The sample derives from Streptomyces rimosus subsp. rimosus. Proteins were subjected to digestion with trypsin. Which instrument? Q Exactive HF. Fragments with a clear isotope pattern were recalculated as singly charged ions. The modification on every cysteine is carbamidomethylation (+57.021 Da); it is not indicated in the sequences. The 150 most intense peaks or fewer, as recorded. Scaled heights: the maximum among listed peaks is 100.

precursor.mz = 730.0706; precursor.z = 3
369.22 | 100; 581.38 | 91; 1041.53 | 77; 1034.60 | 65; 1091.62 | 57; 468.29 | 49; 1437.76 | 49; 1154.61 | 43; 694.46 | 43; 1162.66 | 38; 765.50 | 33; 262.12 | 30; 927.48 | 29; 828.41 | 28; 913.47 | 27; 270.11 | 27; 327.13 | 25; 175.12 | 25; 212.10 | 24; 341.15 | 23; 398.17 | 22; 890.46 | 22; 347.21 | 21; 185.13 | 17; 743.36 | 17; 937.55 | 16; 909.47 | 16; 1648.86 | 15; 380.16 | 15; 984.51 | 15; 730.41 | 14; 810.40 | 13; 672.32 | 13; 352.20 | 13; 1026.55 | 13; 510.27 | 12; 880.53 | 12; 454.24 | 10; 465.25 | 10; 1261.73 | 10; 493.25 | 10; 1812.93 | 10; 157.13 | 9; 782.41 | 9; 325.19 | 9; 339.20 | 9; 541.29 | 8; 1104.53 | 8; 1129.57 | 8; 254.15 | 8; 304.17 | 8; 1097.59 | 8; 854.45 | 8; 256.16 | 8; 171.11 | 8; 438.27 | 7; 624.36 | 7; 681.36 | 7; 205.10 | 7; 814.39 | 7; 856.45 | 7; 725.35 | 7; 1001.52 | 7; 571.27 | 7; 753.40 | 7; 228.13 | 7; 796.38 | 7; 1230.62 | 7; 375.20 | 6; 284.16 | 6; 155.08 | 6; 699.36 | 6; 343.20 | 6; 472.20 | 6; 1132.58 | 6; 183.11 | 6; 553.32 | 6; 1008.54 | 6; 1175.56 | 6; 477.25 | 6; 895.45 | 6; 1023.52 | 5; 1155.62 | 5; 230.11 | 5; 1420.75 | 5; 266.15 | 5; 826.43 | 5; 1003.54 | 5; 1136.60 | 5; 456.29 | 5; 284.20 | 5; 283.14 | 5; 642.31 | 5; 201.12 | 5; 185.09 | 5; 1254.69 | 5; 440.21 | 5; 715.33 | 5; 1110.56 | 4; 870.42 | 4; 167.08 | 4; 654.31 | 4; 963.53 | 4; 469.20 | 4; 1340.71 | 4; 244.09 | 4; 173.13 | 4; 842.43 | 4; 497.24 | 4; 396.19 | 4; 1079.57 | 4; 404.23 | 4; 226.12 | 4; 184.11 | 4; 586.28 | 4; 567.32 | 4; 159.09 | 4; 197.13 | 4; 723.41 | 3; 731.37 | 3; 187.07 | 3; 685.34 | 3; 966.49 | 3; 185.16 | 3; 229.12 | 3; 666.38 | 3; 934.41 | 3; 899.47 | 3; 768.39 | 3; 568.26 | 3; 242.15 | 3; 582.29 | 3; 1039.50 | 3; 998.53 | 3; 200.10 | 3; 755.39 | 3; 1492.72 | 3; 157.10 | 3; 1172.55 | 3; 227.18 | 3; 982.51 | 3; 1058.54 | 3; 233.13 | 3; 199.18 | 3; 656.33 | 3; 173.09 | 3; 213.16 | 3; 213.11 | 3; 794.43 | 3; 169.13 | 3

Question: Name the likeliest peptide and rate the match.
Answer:
  IAATVGGEEVVAGPGDAIIVPPR 99%

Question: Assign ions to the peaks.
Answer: 155.08 -> int(GP), 157.10 -> int(VG), 157.13 -> a2, 169.13 -> int(VP-CO), 171.11 -> int(VA), 173.09 -> int(AT), 173.13 -> int(TV-CO), 175.12 -> y1, 183.11 -> int(TV-H2O), 185.13 -> b2, 185.16 -> int(IV-CO), 187.07 -> int(GE), 197.13 -> int(VP), 199.18 -> int(II-CO), 201.12 -> int(TV), 212.10 -> int(GPG), 213.11 -> int(GPG) 13C, 213.16 -> int(IV), 226.12 -> int(AGP), 227.18 -> int(II), 228.13 -> int(VAG), 229.12 -> int(EV), 244.09 -> int(GGE), 256.16 -> b3, 270.11 -> int(PGD), 283.14 -> int(AGPG), 325.19 -> int(VAGP), 327.13 -> int(GPGD), 339.20 -> b4-H2O, 341.15 -> int(PGDA), 343.20 -> int(AATV), 352.20 -> y3-NH3, 369.22 -> y3, 438.27 -> b5-H2O, 456.29 -> b5, 468.29 -> y4, 567.32 -> int(PGDAII), 581.38 -> y5, 681.36 -> b8-H2O, 694.46 -> y6, 699.36 -> b8, 765.50 -> y7, 810.40 -> b9-H2O, 828.41 -> b9, 880.53 -> y8, 909.47 -> b10-H2O, 927.48 -> b10, 937.55 -> y9, 1008.54 -> b11-H2O, 1026.55 -> b11, 1034.60 -> y10, 1079.57 -> b12-H2O, 1091.62 -> y11, 1097.59 -> b12, 1136.60 -> b13-H2O, 1154.61 -> b13, 1155.62 -> b13 13C, 1162.66 -> y12, 1261.73 -> y13

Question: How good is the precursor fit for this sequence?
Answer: Error 0.0 ppm vs. calculated m/z 730.0706.

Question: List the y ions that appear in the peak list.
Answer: y1, y3, y4, y5, y6, y7, y8, y9, y10, y11, y12 and y13.

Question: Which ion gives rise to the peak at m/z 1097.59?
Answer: m/z: 1097.59 | Ion: b12 | Description: the first 12 residues (IAATVGGEEVVA), charge 1+